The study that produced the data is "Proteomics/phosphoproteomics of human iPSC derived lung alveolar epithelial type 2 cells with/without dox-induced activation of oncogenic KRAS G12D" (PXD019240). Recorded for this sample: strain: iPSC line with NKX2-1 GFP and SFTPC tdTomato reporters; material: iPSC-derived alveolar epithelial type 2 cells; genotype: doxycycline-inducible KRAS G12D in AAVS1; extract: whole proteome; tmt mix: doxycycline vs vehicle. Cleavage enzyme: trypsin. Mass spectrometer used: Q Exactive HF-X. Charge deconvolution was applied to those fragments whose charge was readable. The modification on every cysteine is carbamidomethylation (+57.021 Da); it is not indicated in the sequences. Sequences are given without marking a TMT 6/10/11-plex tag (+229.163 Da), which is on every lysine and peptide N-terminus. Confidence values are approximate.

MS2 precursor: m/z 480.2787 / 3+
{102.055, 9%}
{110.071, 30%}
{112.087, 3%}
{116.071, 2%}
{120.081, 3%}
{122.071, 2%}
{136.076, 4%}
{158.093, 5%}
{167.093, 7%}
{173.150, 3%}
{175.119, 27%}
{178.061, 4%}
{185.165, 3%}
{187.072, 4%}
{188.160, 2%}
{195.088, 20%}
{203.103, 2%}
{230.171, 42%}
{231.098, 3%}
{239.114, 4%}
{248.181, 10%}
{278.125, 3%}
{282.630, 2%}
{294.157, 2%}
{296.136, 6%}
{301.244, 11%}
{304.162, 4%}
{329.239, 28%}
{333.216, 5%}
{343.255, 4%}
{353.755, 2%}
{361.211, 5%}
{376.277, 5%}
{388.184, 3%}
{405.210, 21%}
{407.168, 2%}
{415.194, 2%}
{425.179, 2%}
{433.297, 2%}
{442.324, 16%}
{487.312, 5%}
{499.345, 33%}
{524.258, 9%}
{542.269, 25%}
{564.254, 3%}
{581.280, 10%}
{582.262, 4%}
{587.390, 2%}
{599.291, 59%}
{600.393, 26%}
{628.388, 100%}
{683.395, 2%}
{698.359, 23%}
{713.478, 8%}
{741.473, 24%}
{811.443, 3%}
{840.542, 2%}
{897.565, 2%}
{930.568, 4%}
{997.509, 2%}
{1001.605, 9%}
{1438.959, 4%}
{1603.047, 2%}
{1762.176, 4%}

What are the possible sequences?
VIGELVGHTER
Chance of being right: 0.99

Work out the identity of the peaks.
y1 175.12 | y2 304.16 | y3 405.21 | y4 542.27 | y5 599.29 | y6 698.36 | y7 811.44 | y9 997.51 | b1 329.24 | b2 442.32 | b3 499.35 | b4 628.39 | b5 741.47 | b6 840.54 | b7 897.57 | y1-NH3 158.09 | y3-NH3 388.18 | y4-H2O 524.26 | y5-H2O 581.28 | y5-NH3 582.26 | a1 301.24 | a4 600.39 | a5 713.48 | internal GH-CO 167.09 | internal GE 187.07 | internal GH 195.09 | internal TE-CO 203.10 | internal TE 231.10 | internal HT 239.11 | internal GHT-H2O 278.13 | internal VGH 294.16 | internal GHT 296.14 | internal GHTE 425.18 | Imm-E 102.06 | Imm-H 110.07 | Imm-R-NH3 112.09 | intact tag 230.17

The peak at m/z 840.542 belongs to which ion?
At m/z 840.542: b6, corresponding to the first 6 residues (VIGELV), charge 1+.

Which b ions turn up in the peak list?
b1, b2, b3, b4, b5, b6 and b7.